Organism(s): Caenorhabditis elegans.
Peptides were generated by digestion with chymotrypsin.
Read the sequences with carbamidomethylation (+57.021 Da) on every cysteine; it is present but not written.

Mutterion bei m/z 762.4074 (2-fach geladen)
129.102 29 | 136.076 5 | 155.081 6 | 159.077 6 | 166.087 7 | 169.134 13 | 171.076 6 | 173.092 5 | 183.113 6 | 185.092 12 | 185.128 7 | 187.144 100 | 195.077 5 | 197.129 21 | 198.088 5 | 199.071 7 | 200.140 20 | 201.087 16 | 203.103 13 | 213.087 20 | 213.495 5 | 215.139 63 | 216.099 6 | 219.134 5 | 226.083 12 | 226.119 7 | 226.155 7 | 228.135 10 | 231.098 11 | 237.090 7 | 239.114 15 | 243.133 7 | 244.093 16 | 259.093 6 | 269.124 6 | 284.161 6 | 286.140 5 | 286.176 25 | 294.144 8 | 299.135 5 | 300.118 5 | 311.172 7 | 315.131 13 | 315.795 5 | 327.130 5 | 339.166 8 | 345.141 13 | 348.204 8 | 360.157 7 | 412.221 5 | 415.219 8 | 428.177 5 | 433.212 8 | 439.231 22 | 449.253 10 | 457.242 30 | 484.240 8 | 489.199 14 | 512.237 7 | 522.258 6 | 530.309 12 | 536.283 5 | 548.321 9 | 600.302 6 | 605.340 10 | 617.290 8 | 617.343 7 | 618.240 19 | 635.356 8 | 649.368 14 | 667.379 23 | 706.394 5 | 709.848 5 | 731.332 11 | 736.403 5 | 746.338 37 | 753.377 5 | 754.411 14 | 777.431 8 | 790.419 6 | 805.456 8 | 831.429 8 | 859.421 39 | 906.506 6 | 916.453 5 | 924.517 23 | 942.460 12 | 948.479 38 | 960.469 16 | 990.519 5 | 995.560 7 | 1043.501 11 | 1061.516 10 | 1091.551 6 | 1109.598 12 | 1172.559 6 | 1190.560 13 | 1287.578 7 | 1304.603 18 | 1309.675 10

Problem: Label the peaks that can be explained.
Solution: {"y2": 219.13, "y4": 457.24, "y6": 667.38, "y7": 754.41, "y9": 924.52, "y10": 995.56, "y11": 1109.60, "y13": 1309.68, "b2": 215.14, "b3": 286.18, "b4": 415.22, "b6": 600.30, "y4-H2O": 439.23, "y6-H2O": 649.37, "y7-H2O": 736.40, "y9-H2O": 906.51, "b2-H2O": 197.13, "b5-NH3": 512.24, "b8-NH3": 753.38, "a2": 187.14, "internal-AEN": 315.13, "internal-PIH": 348.20, "internal-PIHT": 449.25, "internal-PIHTV": 548.32}

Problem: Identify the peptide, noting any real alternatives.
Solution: TLAENAGLSPIHTVT
Confidence: 99%